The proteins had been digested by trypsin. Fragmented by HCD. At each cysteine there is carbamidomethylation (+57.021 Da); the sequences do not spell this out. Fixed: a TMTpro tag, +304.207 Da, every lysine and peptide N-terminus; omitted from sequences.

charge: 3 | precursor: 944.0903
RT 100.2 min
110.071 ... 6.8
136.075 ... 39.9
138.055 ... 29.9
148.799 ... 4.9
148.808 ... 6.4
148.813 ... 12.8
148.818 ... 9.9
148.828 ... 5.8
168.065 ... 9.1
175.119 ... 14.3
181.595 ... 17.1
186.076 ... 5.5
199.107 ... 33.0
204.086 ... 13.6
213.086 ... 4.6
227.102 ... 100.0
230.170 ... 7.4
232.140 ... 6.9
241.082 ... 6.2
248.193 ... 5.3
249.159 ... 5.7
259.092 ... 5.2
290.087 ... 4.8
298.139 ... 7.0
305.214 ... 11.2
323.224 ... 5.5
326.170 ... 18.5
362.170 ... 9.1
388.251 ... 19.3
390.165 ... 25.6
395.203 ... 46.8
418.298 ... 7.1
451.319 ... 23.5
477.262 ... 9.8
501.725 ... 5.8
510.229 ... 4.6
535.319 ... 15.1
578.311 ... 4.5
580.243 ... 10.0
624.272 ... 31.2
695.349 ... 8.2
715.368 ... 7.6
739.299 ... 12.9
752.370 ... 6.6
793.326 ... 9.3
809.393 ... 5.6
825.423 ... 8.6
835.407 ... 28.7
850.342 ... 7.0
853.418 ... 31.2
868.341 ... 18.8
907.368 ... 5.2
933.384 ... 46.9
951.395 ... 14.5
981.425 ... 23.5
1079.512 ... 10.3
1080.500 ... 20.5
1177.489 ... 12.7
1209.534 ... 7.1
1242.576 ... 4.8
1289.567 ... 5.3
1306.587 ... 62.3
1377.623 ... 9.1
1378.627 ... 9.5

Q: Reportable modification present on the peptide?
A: Yes, it is modified: phosphorylation on T1.

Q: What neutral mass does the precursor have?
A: 2829.249 Da, i.e. (m/z − 1.00728) × 3.

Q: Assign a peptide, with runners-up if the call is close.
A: T[+79.9663]FCGTPEYLAPEVLEDNDYGR
Certainty: high

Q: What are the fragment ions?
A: immonium Y at 136.075, y1 at 175.119, int. TP at 199.107, int. PE at 227.102, y2 at 232.140, int. APE at 298.139, whole tag at 305.214, int. PEV at 326.170, int. PEY at 390.165, y3 at 395.203, y4 at 510.229, b2-H3PO4 at 535.319, y5 at 624.272, b3-H3PO4 at 695.349, y6 at 739.299, b4-H3PO4 at 752.370, b3 at 793.326, b4 at 850.342, b5-H3PO4 at 853.418, y7 at 868.341, b5-H2O at 933.384, b5 at 951.395, y8 at 981.425, b7-H3PO4 at 1079.512, y9 at 1080.500, b7 at 1177.489, y10 at 1209.534, b8-H3PO4 at 1242.576, y11-NH3 at 1289.567, y11 at 1306.587, y12 at 1377.623, y12 M+1 at 1378.627

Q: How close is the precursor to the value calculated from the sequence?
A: The calculated m/z comes out at 944.0916, for an error of -1.4 ppm.

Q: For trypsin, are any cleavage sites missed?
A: Zero missed sites.

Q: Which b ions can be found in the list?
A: b3, b4, b5 and b7.